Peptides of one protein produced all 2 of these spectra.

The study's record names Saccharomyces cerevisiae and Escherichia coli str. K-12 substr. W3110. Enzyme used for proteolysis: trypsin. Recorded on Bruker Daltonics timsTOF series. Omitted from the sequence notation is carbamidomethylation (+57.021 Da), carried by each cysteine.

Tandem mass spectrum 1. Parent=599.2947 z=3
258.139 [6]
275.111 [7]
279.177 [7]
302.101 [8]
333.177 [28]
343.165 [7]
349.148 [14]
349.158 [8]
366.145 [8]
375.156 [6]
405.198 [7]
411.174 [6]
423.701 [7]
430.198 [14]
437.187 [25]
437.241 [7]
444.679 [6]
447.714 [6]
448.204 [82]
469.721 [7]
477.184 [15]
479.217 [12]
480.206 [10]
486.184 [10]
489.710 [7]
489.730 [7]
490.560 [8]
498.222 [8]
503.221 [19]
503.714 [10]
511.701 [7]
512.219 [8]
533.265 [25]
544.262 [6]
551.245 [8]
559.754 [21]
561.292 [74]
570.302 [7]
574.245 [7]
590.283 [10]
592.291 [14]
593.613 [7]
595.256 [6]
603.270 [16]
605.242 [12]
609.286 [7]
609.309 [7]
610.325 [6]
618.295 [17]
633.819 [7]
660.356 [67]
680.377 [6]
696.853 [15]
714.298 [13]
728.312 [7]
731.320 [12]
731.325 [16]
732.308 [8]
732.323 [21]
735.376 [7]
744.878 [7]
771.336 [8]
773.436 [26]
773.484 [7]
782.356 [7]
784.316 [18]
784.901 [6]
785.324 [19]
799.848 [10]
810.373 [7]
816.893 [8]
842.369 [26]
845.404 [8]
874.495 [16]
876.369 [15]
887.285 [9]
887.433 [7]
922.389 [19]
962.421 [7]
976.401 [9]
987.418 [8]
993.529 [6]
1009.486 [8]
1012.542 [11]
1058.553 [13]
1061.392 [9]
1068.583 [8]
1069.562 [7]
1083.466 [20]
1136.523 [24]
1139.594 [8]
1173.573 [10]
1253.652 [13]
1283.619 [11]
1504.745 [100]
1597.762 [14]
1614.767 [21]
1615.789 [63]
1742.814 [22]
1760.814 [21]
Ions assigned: 333.177 y3 +GEK | 448.204 y4 +N[+0.9840] | 561.292 y5 +I | 660.356 y6 +V | 773.436 y7 +L | 874.495 y8 +T | 1068.583 y10 +GH | 1139.594 y11 +A | 570.302 y11^2+ | 1253.652 y12 +N | 1504.745 y15 +GGH | 816.893 y16^2+ +Q | 349.148 b3 +YQG | 728.312 b7 | 785.324 b8 +G | 922.389 b9 +H | 512.219 b10^2+ +T | 1136.523 b11 +L | 618.295 b12^2+ +V | 430.198 y4-H2O | 544.262 y5-NH3 | 993.529 y9-H2O | 1614.767 y16-H2O | 1615.789 y16-NH3 | 503.221 b10-H2O^2+ | 503.714 b10-NH3^2+ | 559.754 b11-H2O^2+ | 609.286 b12-H2O^2+ | 593.613 precursor-NH3^3+
Proposed sequence: YQGGHNAGHTLVIN[+0.9840]GEK, probability 98%

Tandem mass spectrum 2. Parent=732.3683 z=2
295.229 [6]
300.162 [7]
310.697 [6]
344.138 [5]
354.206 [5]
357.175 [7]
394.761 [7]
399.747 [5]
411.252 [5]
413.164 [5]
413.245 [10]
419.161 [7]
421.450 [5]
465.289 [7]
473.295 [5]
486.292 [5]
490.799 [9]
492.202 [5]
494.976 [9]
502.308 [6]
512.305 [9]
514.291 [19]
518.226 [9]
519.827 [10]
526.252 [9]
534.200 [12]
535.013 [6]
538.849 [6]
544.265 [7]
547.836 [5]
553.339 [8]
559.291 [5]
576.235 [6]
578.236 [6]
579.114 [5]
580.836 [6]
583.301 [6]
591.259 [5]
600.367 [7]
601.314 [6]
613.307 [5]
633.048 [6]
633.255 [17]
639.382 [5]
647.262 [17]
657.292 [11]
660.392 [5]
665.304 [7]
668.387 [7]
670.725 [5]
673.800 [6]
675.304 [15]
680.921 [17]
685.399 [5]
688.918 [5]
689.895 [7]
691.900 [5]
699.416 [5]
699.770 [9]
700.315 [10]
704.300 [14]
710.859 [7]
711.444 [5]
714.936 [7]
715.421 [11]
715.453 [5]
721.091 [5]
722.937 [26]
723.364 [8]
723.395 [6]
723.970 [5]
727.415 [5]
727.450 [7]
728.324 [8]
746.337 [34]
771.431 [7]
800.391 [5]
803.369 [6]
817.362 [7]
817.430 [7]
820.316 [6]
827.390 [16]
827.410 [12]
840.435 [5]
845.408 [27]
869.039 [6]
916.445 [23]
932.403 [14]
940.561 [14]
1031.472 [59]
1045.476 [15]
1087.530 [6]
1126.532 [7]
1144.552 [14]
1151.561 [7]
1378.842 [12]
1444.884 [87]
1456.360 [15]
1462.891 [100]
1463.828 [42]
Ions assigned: 544.265 b5 | 675.304 b6 +M | 746.337 b7 +A | 845.408 b8 +V | 916.445 b9 +A | 1031.472 b10 +D | 1144.552 b11 +I | 601.314 y6-H2O | 771.431 y8-H2O | 526.252 b5-H2O | 657.292 b6-H2O | 728.324 b7-H2O | 827.390 b8-H2O | 1126.532 b11-H2O | 723.364 precursor-H2O^2+ | 357.175 internal AVAD | 419.161 internal DTMA
Proposed sequence: VLDDTMAVADILTS, probability 99%

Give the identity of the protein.
Adenylosuccinate synthetase (purA, P0A7D6, Escherichia coli).

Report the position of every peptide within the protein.
YQGGHNAGHTLVINGEK (34-50), VLDDTMAVADILTS (187-200).

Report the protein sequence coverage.
7%, that is 31 of 432 residues.